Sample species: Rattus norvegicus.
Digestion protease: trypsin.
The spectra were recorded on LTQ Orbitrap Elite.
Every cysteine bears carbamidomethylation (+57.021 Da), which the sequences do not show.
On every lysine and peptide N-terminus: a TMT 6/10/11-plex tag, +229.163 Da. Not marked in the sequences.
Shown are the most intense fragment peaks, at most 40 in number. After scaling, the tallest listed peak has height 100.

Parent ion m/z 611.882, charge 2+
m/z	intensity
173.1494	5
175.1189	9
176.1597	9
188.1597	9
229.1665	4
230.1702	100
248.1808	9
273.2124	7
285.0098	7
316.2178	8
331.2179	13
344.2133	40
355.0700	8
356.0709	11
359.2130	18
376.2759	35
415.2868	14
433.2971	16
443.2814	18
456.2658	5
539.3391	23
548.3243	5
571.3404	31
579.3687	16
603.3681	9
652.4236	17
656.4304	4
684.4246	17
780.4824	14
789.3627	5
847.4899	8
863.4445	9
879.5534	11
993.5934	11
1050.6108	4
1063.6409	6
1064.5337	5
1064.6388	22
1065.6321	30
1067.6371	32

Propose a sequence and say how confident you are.
NVYALGK (confidence 85%)

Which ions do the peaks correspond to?
230.1702 (whole tag) | 344.2133 (b1) | 376.2759 (y1) | 443.2814 (b2) | 433.2971 (y2) | 780.4824 (y5) | 415.2868 (a2) | 879.5534 (y6) | 603.3681 (precursor-17(2+)) | 847.4899 (b6) | 316.2178 (a1)

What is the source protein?
Polyprenal reductase (Srd5a3, Q5RJM1), residues 199 to 205; it is shared, with other genes numbering 1.